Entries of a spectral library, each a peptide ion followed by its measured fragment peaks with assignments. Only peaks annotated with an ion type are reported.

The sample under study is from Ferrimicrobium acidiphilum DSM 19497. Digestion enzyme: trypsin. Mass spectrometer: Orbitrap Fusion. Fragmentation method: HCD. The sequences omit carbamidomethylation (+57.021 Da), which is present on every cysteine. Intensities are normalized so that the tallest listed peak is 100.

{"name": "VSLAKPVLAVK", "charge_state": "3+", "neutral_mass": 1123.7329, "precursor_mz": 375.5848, "msms": [[129.102, 89, "y1-H2O"], [130.086, 27, "y1-NH3"], [147.113, 32, "y1"], [159.112, 18, "y3++"], [173.128, 32, "internal SL-CO"], [183.112, 13, "internal SL-H2O"], [187.107, 18, "b2"], [200.139, 66, "internal AK"], [201.123, 17, "internal SL"], [246.181, 15, "y2"], [317.217, 15, "y3"], [377.762, 15, "y7++"], [381.249, 28, "internal PVLA"], [480.321, 18, "internal PVLAV"], [513.340, 57, "y10++"], [626.426, 100, "y6"], [825.561, 31, "y8"]]}
Confidence in the match: 99%

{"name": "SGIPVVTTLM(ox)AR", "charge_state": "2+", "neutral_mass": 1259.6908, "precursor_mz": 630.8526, "msms": [[169.134, 34, "internal PV-CO"], [171.112, 12, "internal GI"], [197.129, 35, "internal PV"], [296.197, 17, "internal PVV"], [502.286, 60, "y9++"], [506.283, 9, "y4"], [607.324, 12, "y5"], [644.378, 12, "y6-CH4SO"], [708.376, 53, "y6"], [743.440, 20, "y7-CH4SO"], [807.444, 100, "y7"], [906.511, 20, "y8"], [939.563, 31, "y9-CH4SO"], [1003.562, 43, "y9"]]}
Confidence in the match: 99%

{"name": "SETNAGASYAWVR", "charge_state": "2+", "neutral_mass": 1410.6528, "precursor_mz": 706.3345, "msms": [[216.097, 8, "internal GAS"], [217.082, 12, "b2"], [697.318, 9, "precursor-H2O++"], [781.399, 32, "y6"], [852.445, 19, "y7"], [909.462, 100, "y8"], [980.497, 32, "y9"], [1094.531, 21, "y10"]]}
Confidence in the match: 99%